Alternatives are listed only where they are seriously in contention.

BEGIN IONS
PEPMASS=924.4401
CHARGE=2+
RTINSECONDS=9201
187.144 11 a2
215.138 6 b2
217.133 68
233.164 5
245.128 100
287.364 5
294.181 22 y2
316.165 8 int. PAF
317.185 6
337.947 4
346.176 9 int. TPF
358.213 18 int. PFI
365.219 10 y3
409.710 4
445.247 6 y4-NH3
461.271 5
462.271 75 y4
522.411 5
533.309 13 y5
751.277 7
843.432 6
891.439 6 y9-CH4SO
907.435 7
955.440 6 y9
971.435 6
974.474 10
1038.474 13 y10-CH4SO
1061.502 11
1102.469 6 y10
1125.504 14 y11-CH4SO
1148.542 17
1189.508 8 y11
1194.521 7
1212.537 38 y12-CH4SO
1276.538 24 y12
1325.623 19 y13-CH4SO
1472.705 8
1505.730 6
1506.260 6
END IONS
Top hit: LTPFISSM(ox)GSM(ox)MAPAFK - possible; alternatively LTPFISSM(ox)GSMM(ox)APAFK - unlikely; alternatively LTPFISSMGSM(ox)M(ox)APAFK - unlikely
The fragments leave the site open.
Protein match: Heat shock protein, Hsp20 family (CT1970, Q8KB28) | Protein positions: 22-38 | Organism: Chlorobaculum tepidum

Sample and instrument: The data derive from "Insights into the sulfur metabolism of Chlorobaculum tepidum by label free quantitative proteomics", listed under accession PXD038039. Taxon: Chlorobaculum tepidum TLS. The peptides result from digestion with trypsin. The fragments were produced by HCD.